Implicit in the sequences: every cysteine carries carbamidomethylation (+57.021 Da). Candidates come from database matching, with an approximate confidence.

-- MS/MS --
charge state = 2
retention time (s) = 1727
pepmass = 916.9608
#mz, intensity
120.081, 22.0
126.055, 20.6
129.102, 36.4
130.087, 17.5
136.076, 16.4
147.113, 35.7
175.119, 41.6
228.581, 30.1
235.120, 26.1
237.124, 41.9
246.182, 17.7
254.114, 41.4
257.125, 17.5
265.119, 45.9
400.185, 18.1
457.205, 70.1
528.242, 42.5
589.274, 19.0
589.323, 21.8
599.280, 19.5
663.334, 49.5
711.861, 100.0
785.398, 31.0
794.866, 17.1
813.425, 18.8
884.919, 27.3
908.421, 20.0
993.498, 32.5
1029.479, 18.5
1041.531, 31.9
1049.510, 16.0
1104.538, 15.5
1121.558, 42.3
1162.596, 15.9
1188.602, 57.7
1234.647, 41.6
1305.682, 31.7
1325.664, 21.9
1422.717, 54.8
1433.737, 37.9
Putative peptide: (+42.01)-TQQGAALQNYNNELVK
Estimated confidence: 0.99
Molecular formula: C78H125N23O28
Calculated monoisotopic mass: 1831.9064 Da
Bond coverage: 8 of 15
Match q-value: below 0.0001
Source protein: Microtubule nucleation factor SSNA1 (SSNA1, O43805)
Neutral mass: 1831.907 Da
Order not fixed by the main ion series: T1-Q3, N9-L14
Ions assigned:
b4: 457.205
b5: 528.242
y9: 1121.558
y10: 1234.647
b2-18: 254.114
y13: 1433.737
y1-18: 129.102
y1: 147.113
y8: 993.498
y11: 1305.682
b6: 599.280
b3: 400.185
y2: 246.182
y1-17: 130.087
QGA internal: 257.125
imm(Y): 136.076
y9-17: 1104.538

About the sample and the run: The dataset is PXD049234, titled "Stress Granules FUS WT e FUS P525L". The sample was prepared from Homo sapiens. The sample: material: stress granule immunoprecipitate; genotype: FUS wild type; treatment: anti-GFP pull-down (GFP-G3BP1); stress: sodium arsenite 0.5 mM. Cleaved with trypsin. Mass spectrometer Orbitrap Exploris 480, fragmentation HCD.